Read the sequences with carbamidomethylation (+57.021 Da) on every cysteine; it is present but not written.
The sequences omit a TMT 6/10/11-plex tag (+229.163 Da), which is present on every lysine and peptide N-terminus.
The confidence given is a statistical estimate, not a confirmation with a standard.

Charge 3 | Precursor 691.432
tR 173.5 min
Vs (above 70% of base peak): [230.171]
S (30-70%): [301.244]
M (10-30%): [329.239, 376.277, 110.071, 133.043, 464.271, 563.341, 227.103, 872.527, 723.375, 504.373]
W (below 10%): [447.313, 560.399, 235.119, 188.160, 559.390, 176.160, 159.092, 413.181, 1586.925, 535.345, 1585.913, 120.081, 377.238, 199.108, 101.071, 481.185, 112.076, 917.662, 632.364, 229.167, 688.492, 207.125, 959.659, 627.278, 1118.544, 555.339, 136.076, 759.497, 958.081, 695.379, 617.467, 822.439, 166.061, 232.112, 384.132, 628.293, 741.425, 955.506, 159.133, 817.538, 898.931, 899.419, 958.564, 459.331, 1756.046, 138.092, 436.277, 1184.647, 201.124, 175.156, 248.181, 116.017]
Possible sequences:
#1 VPEWVDTVKLAK	very high
Explained intensity: 47%; Bond coverage: 7 of 11; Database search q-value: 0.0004; Protein: Small ribosomal subunit protein eS19 (Rps19, Q9CZX8); Location: 30-41; Precursor neutral mass: 2071.274 Da; Residues whose order the peaks leave open: P2-E3, W4-D6, T7-V8
Fragment ions: 159.092 = imm. W; 230.171 = cleaved tag; 301.244 = a(1); 329.239 = b(1); 376.277 = y(1); 413.181 = internal PEW; 447.313 = y(2); 459.331 = y(4)++; 555.339 = b(3); 559.390 = y(6)++; 560.399 = y(3); 627.278 = internal PEWVD; 872.527 = y(11)++; 917.662 = y(4); 955.506 = b(6)

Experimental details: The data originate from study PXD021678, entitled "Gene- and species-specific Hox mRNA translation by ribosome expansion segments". Biological source: Mus musculus. Sample details: strain: C3H/10T1/2; material: cell lysate; extract: 4xS1m aptamer RNA pulldown, RNase A eluate. Digestion of the proteins employed trypsin. The peptide ions were fragmented by HCD; the mass spectrometer was LTQ Orbitrap Elite.